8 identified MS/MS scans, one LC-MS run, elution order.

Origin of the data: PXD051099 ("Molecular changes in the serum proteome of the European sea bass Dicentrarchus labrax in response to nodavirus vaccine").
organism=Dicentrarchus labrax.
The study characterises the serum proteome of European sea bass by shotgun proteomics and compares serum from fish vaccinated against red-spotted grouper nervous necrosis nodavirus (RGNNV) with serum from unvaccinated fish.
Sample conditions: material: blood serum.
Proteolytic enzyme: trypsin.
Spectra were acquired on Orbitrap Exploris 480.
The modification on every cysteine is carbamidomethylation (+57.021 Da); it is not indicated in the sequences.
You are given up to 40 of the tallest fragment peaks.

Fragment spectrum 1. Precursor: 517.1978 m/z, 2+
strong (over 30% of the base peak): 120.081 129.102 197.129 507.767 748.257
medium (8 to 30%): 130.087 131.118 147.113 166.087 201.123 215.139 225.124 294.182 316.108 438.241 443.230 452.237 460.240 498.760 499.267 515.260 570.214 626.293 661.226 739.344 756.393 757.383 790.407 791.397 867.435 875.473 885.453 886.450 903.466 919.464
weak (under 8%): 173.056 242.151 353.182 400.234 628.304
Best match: GDISSEEHC [very likely]
Residues the ladder does not order: G1-D2, S5-E7, H8-C9
Peak annotations:
173.056 → b2
316.108 → y2
661.226 → y5
748.257 → y6

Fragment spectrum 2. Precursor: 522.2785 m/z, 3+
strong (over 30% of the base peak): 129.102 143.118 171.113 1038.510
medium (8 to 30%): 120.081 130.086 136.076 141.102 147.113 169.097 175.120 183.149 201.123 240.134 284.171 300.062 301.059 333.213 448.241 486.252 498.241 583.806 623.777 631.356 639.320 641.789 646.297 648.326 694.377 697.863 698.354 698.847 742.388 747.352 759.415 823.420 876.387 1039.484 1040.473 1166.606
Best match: AVVEKSQEFVDSVK [near certain]
Residues the ladder does not order: A1-V2, S6-Q7, F9-V10, S12-V13
Peak annotations:
120.081 → F immonium
129.102 → y1-18
130.086 → y1-17
143.118 → a2
147.113 → y1
171.113 → b2
333.213 → y3
448.241 → y4
583.806 → y10^2
639.320 → y11-18^2
648.326 → y11^2
694.377 → y6
697.863 → y12^2
823.420 → y7
1038.510 → y9
1166.606 → y10

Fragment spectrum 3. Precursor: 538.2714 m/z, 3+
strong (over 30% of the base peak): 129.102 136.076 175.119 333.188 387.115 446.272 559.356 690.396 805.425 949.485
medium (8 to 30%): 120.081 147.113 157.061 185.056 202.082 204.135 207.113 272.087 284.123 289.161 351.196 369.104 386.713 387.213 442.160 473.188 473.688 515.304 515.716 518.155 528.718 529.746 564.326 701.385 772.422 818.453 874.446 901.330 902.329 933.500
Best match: NSIAYMDSATGNLKK [very likely]
Residues the ladder does not order: N1-S2, I3-M6, D7-T10, G11-K14
Peak annotations:
129.102 → y1-18
136.076 → Y immonium
147.113 → y1
185.056 → b2-17
202.082 → b2
559.356 → y5
933.500 → y9

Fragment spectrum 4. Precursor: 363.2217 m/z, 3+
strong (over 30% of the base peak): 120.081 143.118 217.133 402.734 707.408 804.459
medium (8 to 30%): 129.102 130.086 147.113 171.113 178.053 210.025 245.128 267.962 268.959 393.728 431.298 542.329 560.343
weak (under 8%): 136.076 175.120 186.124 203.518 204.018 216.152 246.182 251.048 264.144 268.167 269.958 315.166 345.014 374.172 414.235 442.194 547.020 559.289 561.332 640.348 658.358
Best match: LGIPFEGKVK [near certain]
Residues the ladder does not order: L1-G2, G7-K8
Peak annotations:
120.081 → F immonium
129.102 → y1-18
130.086 → y1-17
143.118 → a2
147.113 → y1
171.113 → b2
186.124 → int(GK)
216.152 → y4^2
217.133 → int(PF-28)
245.128 → int(PF)
246.182 → y2
268.167 → int(GIP)
315.166 → int(EGK)
374.172 → int(PFE)
393.728 → y7-18^2
402.734 → y7^2
414.235 → int(EGKV)
431.298 → y4
542.329 → y5-18
559.289 → int(PFEGK)
560.343 → y5
658.358 → int(PFEGKV)
707.408 → y6
804.459 → y7

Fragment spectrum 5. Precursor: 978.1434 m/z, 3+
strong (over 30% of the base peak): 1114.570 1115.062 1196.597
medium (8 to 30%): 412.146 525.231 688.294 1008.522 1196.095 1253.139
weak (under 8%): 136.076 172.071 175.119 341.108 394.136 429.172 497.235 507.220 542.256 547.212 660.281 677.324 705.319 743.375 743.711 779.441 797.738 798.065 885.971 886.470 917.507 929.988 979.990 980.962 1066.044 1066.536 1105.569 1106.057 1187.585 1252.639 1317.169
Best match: GNEGALYPDGTSPELKRDDSVAPSTTVR [very likely]
Residues the ladder does not order: G1-N2, E3-A5, G10-S12, P13-D19, S20-V27
Peak annotations:
136.076 → Y immonium
172.071 → b2
175.119 → y1
341.108 → b4-17
412.146 → b5-17
429.172 → b5
525.231 → b6-17
542.256 → b6
677.324 → a7
688.294 → b7-17
705.319 → b7
885.971 → y16^2
886.470 → y16^2+i
917.507 → y9
1008.522 → y19^2
1066.044 → y20^2
1106.057 → y21-17^2
1114.570 → y21^2
1115.062 → y21^2+i
1187.585 → y22-17^2
1196.095 → y22^2
1196.597 → y22^2+i
1252.639 → y23^2
1253.139 → y23^2+i

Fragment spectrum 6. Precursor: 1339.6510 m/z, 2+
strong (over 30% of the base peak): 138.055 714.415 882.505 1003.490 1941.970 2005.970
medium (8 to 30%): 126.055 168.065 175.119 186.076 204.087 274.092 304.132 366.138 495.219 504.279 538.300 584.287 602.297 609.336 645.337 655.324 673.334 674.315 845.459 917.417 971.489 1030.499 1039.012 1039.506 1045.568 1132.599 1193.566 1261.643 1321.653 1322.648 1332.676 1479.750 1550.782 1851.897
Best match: M[+15.9949]GVGLGAAPGPGM[+15.9949]AFAESYPAPIETVR [near certain]
Residues the ladder does not order: M1-V3, G4-A7, P9-G10, P11-M13, P20-A21, P22-I23, E24-V26
Peak annotations:
175.119 → y1
304.132 → b3
504.279 → y4
538.300 → b7-64
584.287 → b7-18
602.297 → b7
609.336 → b8-64
645.337 → a8
655.324 → b8-18
673.334 → b8
714.415 → y6
882.505 → y8
971.489 → y19-64^2
1003.490 → y19^2
1030.499 → y20-17^2
1039.012 → y20^2
1039.506 → y20^2+i
1045.568 → y9
1132.599 → y10
1261.643 → y11
1332.676 → y12
1479.750 → y13
1550.782 → y14
1851.897 → y17
1941.970 → y19-64
2005.970 → y19

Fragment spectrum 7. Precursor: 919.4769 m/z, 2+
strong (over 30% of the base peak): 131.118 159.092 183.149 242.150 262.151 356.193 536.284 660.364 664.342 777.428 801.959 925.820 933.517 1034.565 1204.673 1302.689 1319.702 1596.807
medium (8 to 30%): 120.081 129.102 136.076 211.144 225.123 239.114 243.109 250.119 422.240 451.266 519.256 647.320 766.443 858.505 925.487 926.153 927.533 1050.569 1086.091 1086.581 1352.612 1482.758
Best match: IQNYDGLTGVLQNFQK [near certain]
Residues the ladder does not order: I1-Q2, G6-L7, G9-V10, F14-K16
Peak annotations:
120.081 → F immonium
129.102 → y1-18
136.076 → Y immonium
225.123 → b2-17
242.150 → b2
243.109 → int(QN)
356.193 → b3
422.240 → y3
519.256 → b4
536.284 → y4
647.320 → y5-17
664.342 → y5
777.428 → y6
933.517 → y8
1034.565 → y9
1204.673 → y11
1319.702 → y12
1482.758 → y13
1596.807 → y14

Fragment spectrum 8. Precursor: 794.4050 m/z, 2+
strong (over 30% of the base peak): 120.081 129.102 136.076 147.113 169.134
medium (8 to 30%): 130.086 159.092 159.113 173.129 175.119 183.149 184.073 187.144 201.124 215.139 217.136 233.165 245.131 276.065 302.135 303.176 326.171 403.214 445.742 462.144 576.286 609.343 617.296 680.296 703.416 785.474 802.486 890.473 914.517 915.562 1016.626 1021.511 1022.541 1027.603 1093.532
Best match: DCWVLEGVIIPMR [near certain]
Residues the ladder does not order: D1-C2, G7-I10, P11-M12
Peak annotations:
159.092 → W immonium
175.119 → y1
276.065 → b2
403.214 → y3
462.144 → b3
785.474 → y7
914.517 → y8
1027.603 → y9